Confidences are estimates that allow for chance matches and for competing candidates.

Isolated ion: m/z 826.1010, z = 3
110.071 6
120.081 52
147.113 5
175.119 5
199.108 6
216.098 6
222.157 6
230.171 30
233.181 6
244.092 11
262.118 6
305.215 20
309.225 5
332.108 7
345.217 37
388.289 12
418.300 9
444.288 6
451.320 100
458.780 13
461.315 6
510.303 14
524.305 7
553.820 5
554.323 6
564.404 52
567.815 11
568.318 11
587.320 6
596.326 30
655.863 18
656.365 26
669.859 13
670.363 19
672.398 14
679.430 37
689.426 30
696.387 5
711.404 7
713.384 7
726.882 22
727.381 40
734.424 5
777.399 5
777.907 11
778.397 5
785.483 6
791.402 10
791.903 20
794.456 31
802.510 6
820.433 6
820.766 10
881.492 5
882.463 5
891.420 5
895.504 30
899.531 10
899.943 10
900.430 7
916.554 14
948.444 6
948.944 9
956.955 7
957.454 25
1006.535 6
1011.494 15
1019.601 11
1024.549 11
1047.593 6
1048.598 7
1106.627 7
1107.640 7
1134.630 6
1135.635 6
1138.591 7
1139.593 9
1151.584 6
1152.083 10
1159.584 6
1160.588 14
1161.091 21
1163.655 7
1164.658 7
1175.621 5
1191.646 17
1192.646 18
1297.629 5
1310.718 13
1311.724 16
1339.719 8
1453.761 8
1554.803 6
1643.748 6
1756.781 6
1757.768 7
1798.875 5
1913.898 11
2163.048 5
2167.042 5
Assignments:
- y1, 451.320
- y2, 564.404
- y3, 679.430
- y4, 794.456
- y5, 895.504
- y6, 1024.549
- y7, 1138.591
- b1, 461.315
- b3, 689.426
- b3++, 345.217
- b4, 802.510
- b5, 916.554
- b5++, 458.780
- b6, 1047.593
- b6++, 524.305
- b7, 1134.630
- b7++, 567.815
- b8, 1191.646
- b8++, 596.326
- b9++, 669.859
- b10++, 726.882
- b11++, 791.402
- b14++, 956.955
- y6-H2O, 1006.535
- b3-NH3, 672.398
- b4-NH3, 785.483
- b5-NH3, 899.531
- b8-H2O++, 587.320
- b14-NH3++, 948.444
- a6, 1019.601
- a7, 1106.627
- a8, 1163.655
- precursor-NH3+++, 820.433
- int NE-CO, 216.098
- int NE, 244.092
- int FN, 262.118
- int TDD, 332.108
- imm(F), 120.081
- tag ion, 305.215
- b7++ iso1, 568.318
- b9++ iso1, 670.363
- precursor-NH3+++ iso1, 820.766
- b14-NH3++ iso1, 948.944
- b6 iso1, 1048.598
- b7 iso1, 1135.635
- y7 iso1, 1139.593
- a8 iso1, 1164.658
- b8 iso1, 1192.646
Match: [TMTpro]-RIDINMSGFNETDDLK[TMTpro] (prob. 0.99)
Theoretical neutral mass: 2475.2925 Da; Precursor mass error: -4.6 ppm; Matched intensity: 61%; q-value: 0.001; From protein: Plastin-3 (PLS3, P13797); Location: 320-335; Neutral mass: 2475.281 Da; Specificity: one end was not made by the enzyme; Order not fixed by the main ion series: I2-D3

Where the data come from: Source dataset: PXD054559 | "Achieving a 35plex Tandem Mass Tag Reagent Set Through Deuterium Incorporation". Organism of origin: Homo sapiens. The sample: material: cells. Proteolytic enzyme: trypsin. These are HCD spectra.